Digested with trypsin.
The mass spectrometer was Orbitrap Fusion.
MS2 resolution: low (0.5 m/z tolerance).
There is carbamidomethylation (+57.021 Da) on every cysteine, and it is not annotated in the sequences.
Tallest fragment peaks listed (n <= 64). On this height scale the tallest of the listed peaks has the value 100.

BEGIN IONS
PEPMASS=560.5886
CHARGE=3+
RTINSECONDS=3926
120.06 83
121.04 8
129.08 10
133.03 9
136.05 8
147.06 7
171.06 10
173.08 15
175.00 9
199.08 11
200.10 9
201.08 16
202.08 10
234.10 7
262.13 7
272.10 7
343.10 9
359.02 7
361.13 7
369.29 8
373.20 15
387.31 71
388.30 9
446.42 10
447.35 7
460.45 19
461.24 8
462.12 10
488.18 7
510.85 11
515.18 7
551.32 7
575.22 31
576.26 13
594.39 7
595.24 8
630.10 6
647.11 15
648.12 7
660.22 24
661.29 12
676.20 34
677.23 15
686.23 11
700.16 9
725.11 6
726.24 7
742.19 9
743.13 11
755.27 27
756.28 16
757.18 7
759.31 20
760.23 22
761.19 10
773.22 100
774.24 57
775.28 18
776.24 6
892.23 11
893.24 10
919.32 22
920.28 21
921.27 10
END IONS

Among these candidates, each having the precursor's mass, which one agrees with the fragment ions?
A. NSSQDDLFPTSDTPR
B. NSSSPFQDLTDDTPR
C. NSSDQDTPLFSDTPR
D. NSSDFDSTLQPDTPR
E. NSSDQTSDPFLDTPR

Answer A: NSSQDDLFPTSDTPR.

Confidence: very strong, 99%
Identified fragments:
175.00: y(1) +R
272.10: y(2) +P
373.20: y(3) +T
488.18: y(4) +D
575.22: y(5) +S
676.20: y(6) +T
773.22: y(7) +P
387.31: y(7)++
647.11: b(6)
760.23: b(7) +L
755.27: y(7)-H2O
630.10: b(6)-NH3
742.19: b(7)-H2O
120.06: imm. F
576.26: y(5) 13C
648.12: b(6) 13C
677.23: y(6) 13C
756.28: y(7)-H2O 13C
761.19: b(7) 13C
774.24: y(7) 13C